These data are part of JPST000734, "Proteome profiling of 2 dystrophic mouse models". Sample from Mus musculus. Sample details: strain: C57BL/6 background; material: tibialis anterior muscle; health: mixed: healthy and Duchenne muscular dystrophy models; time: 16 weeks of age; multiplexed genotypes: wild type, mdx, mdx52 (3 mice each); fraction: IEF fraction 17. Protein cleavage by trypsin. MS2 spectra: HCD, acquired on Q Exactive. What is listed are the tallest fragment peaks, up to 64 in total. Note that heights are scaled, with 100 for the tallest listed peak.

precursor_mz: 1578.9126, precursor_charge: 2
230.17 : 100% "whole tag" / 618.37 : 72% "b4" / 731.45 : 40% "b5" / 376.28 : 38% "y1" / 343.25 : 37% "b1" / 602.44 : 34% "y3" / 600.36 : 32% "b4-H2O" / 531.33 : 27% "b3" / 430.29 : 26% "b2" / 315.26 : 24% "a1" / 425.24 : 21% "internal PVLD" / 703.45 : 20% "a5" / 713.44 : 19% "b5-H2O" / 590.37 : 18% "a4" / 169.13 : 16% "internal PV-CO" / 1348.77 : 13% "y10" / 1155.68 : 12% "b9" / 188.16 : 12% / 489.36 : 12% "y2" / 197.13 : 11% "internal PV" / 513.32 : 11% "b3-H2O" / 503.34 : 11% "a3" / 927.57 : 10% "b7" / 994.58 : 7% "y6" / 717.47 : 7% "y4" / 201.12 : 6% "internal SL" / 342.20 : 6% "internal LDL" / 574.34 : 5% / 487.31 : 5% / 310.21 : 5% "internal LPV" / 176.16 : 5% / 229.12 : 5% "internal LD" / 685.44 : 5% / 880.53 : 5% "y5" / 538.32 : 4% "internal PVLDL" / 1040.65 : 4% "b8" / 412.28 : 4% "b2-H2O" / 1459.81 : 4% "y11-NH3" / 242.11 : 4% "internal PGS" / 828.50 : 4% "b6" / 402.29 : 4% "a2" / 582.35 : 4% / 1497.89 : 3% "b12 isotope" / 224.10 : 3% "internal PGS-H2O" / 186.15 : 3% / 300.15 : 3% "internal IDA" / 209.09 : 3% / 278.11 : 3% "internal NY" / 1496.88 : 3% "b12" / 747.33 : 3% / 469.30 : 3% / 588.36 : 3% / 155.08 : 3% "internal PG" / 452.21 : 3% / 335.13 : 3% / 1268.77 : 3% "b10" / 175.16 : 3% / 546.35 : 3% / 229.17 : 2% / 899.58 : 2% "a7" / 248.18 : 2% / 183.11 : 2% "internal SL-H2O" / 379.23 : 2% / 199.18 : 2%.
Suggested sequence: (tmt)-ISTSLPVLDLIDAIQPGSINYDLLK(tmt)
Chance of being right: 99%
Other contenders: nothing close
PTMs: a TMT 6/10/11-plex tag on the N-terminus and a TMT 6/10/11-plex tag on K25
Theoretical neutral mass: 3155.8099 Da
Precursor error: +0.2 ppm
Share of listed intensity explained: 91%
Bond coverage: 18 of 24
From protein: Plastin-2 (Lcp1, Q61233)
Protein's organism: Mus musculus
Precursor neutral mass: 3155.811 Da